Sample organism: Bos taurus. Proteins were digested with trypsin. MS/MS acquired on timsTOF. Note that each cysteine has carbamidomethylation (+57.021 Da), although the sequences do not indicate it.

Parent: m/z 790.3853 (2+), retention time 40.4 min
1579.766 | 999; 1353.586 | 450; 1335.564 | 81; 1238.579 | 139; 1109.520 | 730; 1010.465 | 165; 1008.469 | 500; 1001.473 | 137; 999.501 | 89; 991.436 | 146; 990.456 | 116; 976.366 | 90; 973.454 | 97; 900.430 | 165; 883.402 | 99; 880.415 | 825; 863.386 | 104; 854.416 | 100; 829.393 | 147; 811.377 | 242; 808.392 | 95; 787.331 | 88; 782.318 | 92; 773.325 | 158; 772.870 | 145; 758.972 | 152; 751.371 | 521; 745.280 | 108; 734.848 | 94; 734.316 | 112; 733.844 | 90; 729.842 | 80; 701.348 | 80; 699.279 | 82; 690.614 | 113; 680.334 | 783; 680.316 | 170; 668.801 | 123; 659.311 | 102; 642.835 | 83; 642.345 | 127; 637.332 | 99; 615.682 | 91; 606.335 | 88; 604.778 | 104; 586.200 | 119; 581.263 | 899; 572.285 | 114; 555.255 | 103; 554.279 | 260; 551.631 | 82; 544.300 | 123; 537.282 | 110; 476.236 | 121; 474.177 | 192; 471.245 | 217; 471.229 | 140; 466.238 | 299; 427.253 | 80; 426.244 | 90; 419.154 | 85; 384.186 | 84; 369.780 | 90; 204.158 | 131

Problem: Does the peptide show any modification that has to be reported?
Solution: The answer is no.

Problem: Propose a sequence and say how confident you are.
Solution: {"ILDETQEAVDYQR": 0.99}

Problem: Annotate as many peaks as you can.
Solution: y3 466.24, b4 471.25, a5 544.30, b5-H2O 554.28, y9^2 555.26, b5 572.29, y4 581.26, y5 680.33, y12^2 733.84, y6 751.37, b7-H2O 811.38, b7 829.39, y7-NH3 863.39, y7 880.42, b8-NH3 883.40, b8 900.43, y8-H2O 990.46, y8-NH3 991.44, b9 999.50, y8 1008.47, y9 1109.52, y10 1238.58, y11-H2O 1335.56, y11 1353.59, precursor 1579.77

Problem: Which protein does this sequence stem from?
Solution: Charged multivesicular body protein 6 (CHMP6, A0AAA9TUU3), residues 126 to 138.

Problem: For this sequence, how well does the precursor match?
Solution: The calculated value is m/z 790.3836, and the resulting error is +2.2 ppm.